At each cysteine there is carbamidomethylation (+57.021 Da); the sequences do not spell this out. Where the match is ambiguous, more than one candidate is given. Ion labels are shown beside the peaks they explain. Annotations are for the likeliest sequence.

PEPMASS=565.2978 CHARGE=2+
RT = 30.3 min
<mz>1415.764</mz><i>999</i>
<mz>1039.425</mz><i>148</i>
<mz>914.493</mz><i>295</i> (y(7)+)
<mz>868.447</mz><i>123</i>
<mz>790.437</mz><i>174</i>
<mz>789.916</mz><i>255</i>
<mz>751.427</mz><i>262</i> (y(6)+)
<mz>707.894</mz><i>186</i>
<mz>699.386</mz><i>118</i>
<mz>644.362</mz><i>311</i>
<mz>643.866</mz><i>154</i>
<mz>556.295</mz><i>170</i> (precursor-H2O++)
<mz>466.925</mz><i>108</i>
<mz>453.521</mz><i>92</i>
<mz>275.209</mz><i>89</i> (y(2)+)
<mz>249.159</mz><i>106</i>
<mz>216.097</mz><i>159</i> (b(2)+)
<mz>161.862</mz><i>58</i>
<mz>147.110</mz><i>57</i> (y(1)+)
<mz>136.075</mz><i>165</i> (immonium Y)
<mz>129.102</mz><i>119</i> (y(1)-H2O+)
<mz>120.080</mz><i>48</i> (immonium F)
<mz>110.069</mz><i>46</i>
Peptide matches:
- TNYSEIFKK: 98%
Bond coverage: 4 of 8; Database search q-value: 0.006; Neutral mass: 1128.581 Da; Residues whose order the peaks leave open: T1-N2, S4-F7

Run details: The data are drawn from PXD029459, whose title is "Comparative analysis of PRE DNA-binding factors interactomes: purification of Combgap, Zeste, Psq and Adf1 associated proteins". Material from Drosophila melanogaster was analysed. Sample conditions: strain: S2 cells; material: nuclear extract; extract: immunoprecipitation eluate. Enzymatic digestion was performed using trypsin. MS instrument: Orbitrap Fusion Lumos.